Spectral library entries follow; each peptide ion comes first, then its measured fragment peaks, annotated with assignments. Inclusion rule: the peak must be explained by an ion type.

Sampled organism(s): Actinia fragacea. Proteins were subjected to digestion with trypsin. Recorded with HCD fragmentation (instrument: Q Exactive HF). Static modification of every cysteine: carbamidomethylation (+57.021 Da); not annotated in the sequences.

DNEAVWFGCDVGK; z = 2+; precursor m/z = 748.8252
102.055 / 9 <imm. E>
120.080 / 44 <imm. F>
129.101 / 10 <y1-H2O>
147.112 / 9 <y1>
159.091 / 13 <imm. W>
201.086 / 6 <int(EA)>
202.081 / 6 <a2>
204.133 / 20 <y2>
212.066 / 7 <b2-H2O>
213.050 / 16 <b2-NH3>
230.076 / 51 <b2>
244.092 / 8 <int(NE)>
303.201 / 13 <y3>
333.084 / 10 <int(GCD)>
341.107 / 8 <b3-H2O>
342.091 / 16 <b3-NH3>
359.117 / 53 <b3>
412.143 / 9 <b4-H2O>
413.128 / 38 <b4-NH3>
418.228 / 11 <y4>
430.154 / 55 <b4>
480.152 / 10 <int(FGCD)>
512.195 / 8 <b5-NH3>
529.223 / 11 <b5>
635.278 / 53 <y6>
715.299 / 6 <b6>
782.338 / 52 <y7>
968.421 / 100 <y8>
1067.494 / 49 <y9>
1138.525 / 21 <y10>
Certainty: almost certain, 99%

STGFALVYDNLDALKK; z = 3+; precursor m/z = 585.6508
120.081 / 81 <imm. F>
129.103 / 36 <y1-H2O>
130.086 / 10 <y1-NH3>
136.076 / 67 <imm. Y>
147.113 / 18 <y1>
157.134 / 16 <int(AL-CO)>
159.077 / 8 <int(TG)>
161.092 / 69 <a2>
171.077 / 29 <b2-H2O>
177.103 / 26 <int(GF-CO)>
185.129 / 28 <int(AL)>
185.165 / 20 <int(LV-CO)>
189.087 / 52 <b2>
205.098 / 41 <int(GF)>
213.160 / 11 <int(LV)>
219.113 / 12 <int(FA)>
228.098 / 29 <b3-H2O>
230.078 / 6 <int(DN)>
246.109 / 7 <b3>
275.208 / 16 <y2>
276.135 / 87 <int(GFA)>
279.099 / 8 <int(YD)>
284.197 / 9 <int(ALV)>
306.145 / 8 <int(TGF)>
332.196 / 10 <int(FAL)>
388.291 / 8 <y3>
389.218 / 27 <int(GFAL)>
459.329 / 17 <y4>
540.291 / 18 <y9^2+>
574.356 / 19 <y5>
589.825 / 15 <y10^2+>
646.365 / 13 <y11^2+>
681.884 / 7 <y12^2+>
687.440 / 10 <y6>
801.483 / 23 <y7>
899.478 / 7 <y8-NH3>
916.508 / 43 <y8>
1062.551 / 8 <y9-NH3>
1079.572 / 100 <y9>
1178.641 / 50 <y10>
1291.730 / 9 <y11>
Certainty: almost certain, 99%

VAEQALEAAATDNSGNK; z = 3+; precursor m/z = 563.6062
101.071 / 37 <imm. Q>
102.055 / 51 <imm. E>
129.102 / 100 <y1-H2O>
130.086 / 38 <y1-NH3>
143.117 / 43 <a2>
147.112 / 100 <y1>
171.112 / 65 <b2>
329.143 / 26 <int(AEQ)>
499.247 / 23 <b5>
519.249 / 26 <y5>
634.275 / 40 <y6>
735.327 / 90 <y7>
806.367 / 79 <y8>
877.395 / 19 <y9>
Certainty: almost certain, 99%